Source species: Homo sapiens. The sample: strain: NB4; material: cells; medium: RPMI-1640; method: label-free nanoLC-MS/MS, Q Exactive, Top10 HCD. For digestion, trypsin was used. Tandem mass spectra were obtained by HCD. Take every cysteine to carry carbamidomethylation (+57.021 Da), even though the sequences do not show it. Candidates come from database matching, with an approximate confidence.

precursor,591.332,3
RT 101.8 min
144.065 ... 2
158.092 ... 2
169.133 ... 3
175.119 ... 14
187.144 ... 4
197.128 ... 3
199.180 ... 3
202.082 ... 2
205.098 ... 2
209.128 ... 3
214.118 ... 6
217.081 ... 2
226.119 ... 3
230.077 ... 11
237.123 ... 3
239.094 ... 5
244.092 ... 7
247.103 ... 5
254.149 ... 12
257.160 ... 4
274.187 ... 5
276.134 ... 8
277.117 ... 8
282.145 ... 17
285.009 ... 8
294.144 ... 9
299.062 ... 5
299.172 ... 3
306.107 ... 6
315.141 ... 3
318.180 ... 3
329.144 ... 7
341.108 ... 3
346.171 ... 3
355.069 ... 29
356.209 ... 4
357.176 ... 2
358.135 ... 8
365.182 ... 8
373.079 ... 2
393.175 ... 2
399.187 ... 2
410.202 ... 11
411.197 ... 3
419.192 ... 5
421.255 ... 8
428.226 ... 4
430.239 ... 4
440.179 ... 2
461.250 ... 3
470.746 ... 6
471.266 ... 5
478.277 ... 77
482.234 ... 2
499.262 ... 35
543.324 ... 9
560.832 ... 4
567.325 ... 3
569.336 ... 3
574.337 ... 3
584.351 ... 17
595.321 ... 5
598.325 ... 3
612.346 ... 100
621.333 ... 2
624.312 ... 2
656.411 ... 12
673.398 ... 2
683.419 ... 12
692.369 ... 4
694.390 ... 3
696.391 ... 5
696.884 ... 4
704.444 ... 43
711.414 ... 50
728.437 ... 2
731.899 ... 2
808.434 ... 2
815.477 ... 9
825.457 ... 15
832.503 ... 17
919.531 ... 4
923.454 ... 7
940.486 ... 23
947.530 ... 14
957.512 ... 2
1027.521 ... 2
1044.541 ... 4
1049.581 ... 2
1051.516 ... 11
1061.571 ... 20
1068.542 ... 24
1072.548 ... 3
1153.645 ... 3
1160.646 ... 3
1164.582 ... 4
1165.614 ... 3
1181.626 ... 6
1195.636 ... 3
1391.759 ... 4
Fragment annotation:
ion	m/z
b_5	612.346
y_4	478.277
b_6	711.414
y_6	704.444
b_4	499.262
b_9	1068.542
b_8	940.486
y_9	1061.571
y_7	832.503
a_5	584.351
b_7	825.457
y_8	947.530
y_1	175.119
a_6	683.419
b_9-NH3	1051.516
int. ND	230.077
y_7-NH3	815.477
int. NDQ	358.135
y_3	421.255
b_8-NH3	923.454
int. VND	329.144
int. DQ	244.092
b_8²⁺	470.746
int. VN	214.118
b_10	1181.626
b_5-NH3	595.321
y_2	274.187
a_4	471.266
y_2-NH3	257.160
y_9-NH3	1044.541
b_6²⁺	356.209
b_3	428.226
y_5-NH3	574.337
b_2	315.141
y_4-NH3	461.250
int. LGF	318.180
b_3-NH3	411.197
b_6-NH3	694.390
y_10	1160.646
b_4-NH3	482.234
y_1-NH3	158.092
int. ND-CO	202.082
int. DQL	357.176
int. GF	205.098
b_7-NH3	808.434
Leading candidate: [+43.0058]-RDLALVNDQLLGFVR
Reliability: near certain, 99%
Share of listed intensity explained: 70%